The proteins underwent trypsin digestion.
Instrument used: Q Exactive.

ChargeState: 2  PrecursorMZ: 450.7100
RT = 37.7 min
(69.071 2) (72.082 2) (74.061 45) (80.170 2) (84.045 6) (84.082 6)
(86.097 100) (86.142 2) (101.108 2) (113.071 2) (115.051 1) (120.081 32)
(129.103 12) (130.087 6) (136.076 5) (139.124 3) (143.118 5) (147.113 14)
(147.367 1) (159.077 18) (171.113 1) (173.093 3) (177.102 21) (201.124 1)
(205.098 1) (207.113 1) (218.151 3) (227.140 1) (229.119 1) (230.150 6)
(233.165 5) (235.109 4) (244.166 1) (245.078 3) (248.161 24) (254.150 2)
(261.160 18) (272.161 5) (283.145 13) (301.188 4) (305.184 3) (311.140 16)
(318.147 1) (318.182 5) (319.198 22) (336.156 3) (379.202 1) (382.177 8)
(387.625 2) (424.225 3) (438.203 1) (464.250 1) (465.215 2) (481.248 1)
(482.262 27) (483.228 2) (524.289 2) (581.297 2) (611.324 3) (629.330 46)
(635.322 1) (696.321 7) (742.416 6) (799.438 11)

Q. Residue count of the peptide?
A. The peptide has 8 residues.

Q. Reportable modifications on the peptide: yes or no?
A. No.

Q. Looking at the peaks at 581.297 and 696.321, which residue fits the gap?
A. That is a gap of 115.024, so it matches aspartate (D) (residue mass 115.027).

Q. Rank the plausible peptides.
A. GFDEFSAK (confidence 98%)

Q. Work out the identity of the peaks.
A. [(84.05, "imm. E-18"), (84.08, "imm. K-17"), (101.11, "imm. K"), (120.08, "imm. F"), (129.10, "y1-18"), (130.09, "y1-17"), (147.11, "y1"), (177.10, "a2"), (201.12, "y2-17"), (205.10, "b2"), (218.15, "y2"), (305.18, "y3"), (581.30, "y5"), (696.32, "y6")]
Likely interfering peptide: TGIFYATK [z=2] - b2 159.08, y2 248.16, b3 272.16, y3 319.20, y4 482.26, y5 629.33, y6 742.42, y7 799.44